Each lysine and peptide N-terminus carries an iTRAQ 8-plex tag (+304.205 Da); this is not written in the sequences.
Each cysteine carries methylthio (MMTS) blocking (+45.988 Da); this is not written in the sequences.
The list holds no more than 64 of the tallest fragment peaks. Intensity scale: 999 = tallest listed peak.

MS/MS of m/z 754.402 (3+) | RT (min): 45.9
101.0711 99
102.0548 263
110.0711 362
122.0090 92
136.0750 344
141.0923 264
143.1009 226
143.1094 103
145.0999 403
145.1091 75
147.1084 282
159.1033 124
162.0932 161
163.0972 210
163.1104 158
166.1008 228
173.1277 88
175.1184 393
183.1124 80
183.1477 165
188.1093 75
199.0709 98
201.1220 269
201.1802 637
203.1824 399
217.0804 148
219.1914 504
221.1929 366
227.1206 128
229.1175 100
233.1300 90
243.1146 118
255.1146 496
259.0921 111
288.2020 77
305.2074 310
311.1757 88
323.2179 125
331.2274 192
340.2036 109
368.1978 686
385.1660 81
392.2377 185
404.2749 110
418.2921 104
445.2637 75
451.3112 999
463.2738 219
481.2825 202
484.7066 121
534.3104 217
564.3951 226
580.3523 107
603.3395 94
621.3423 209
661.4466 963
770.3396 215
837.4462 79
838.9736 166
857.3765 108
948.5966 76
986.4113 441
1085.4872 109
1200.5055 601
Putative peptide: SAASCSEVDISSLPLK
Match confidence: almost certain
Also possible: n/a
PTMs: only the fixed ones
Matched intensity: 37%
Backbone bonds with an ion: 13 of 15
Neutral mass: 2260.184 Da
Specificity: one end was not made by the enzyme
Identified fragments:
101.0711 99 unassigned
102.0548 263 immonium E
110.0711 362 unassigned
122.0090 92 unassigned
136.0750 344 unassigned
141.0923 264 unassigned
143.1009 226 unassigned
143.1094 103 unassigned
145.0999 403 unassigned
145.1091 75 unassigned
147.1084 282 unassigned
159.1033 124 unassigned
162.0932 161 unassigned
163.0972 210 unassigned
163.1104 158 unassigned
166.1008 228 unassigned
173.1277 88 unassigned
175.1184 393 unassigned
183.1124 80 unassigned
183.1477 165 unassigned
188.1093 75 unassigned
199.0709 98 unassigned
201.1220 269 unassigned
201.1802 637 unassigned
203.1824 399 unassigned
217.0804 148 unassigned
219.1914 504 unassigned
221.1929 366 unassigned
227.1206 128 unassigned
229.1175 100 unassigned
233.1300 90 unassigned
243.1146 118 unassigned
255.1146 496 unassigned
259.0921 111 unassigned
288.2020 77 unassigned
305.2074 310 tag ion
311.1757 88 unassigned
323.2179 125 unassigned
331.2274 192 y3^2
340.2036 109 unassigned
368.1978 686 unassigned
385.1660 81 unassigned
392.2377 185 b1
404.2749 110 unassigned
418.2921 104 unassigned
445.2637 75 b2-18
451.3112 999 y1
463.2738 219 b2
481.2825 202 unassigned
484.7066 121 unassigned
534.3104 217 b3
564.3951 226 y2
580.3523 107 unassigned
603.3395 94 b4-18
621.3423 209 b4
661.4466 963 y3
770.3396 215 b5
837.4462 79 unassigned
838.9736 166 unassigned
857.3765 108 b6
948.5966 76 y6
986.4113 441 b7
1085.4872 109 b8
1200.5055 601 b9

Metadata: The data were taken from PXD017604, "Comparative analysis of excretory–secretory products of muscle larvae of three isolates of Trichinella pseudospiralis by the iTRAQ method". The sample comes from Trichinella pseudospiralis. Excretory-secretory products of muscle larvae from three geographic isolates of Trichinella pseudospiralis (Russia, USA, Australia) were compared by iTRAQ-based quantitative proteomics. Each isolate was labelled with two iTRAQ channels, and all six were pooled, so every run holds all isolates. The sample: material: excretory-secretory products of muscle larvae; time: muscle larva stage; isolates mixed: USA, Australia, Russia (2 channels each). The proteins were cleaved with trypsin. Instrument: Q Exactive.